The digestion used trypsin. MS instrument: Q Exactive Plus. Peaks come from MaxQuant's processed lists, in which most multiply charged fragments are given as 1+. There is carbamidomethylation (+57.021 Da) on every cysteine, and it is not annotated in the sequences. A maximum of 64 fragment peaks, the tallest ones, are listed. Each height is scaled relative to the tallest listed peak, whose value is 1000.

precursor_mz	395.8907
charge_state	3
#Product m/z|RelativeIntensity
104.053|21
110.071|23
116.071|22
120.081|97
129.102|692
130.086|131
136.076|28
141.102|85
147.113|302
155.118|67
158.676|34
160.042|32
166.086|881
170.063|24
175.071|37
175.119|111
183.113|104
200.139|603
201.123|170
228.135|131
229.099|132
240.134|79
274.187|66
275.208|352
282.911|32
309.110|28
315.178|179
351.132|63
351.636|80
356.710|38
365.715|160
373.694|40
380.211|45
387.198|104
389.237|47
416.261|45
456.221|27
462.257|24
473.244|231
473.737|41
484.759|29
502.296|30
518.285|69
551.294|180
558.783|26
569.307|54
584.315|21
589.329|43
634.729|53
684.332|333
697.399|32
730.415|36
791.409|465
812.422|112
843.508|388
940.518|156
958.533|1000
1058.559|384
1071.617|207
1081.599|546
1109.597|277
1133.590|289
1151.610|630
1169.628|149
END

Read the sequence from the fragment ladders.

Neutral precursor mass: 1184.650 Da, from m/z 395.8907 at charge 3+.

y series, reading in from the C-terminus, initial value water plus a proton (19.018):
y1 147.113: +128.095 = K
y2 275.208: +128.095 = K
y(n) 730.415: +455.207 = a stretch of undetermined residues
y(n) 843.508: +113.093 = L/I
y(n) 958.533: +115.025 = D
y(n) 1071.617: +113.084 = L/I
End of the y ladder to MH+: 114.04 = N

The steps fix NLDL<gap 455.207>KK, where a mass stands for residues that they leave open. Mass does not tell L from I, so L stands for either.

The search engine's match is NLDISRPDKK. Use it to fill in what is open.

The gap of 455.207 is SRPD, calculated 455.213.
Peptide mass: 1184.651 Da (calculated).

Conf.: 99%
Annotation: 958.533 y8; 129.102 y1-H2O; 200.139 a2; 843.508 y7; 275.208 y2; 147.113 y1; 1071.617 y9; 365.715 y6 2+; 940.518 y8-H2O; 130.086 y1-NH3; 228.135 b2; 356.710 y6-H2O 2+; 730.415 y6; 456.221 int(SRPD)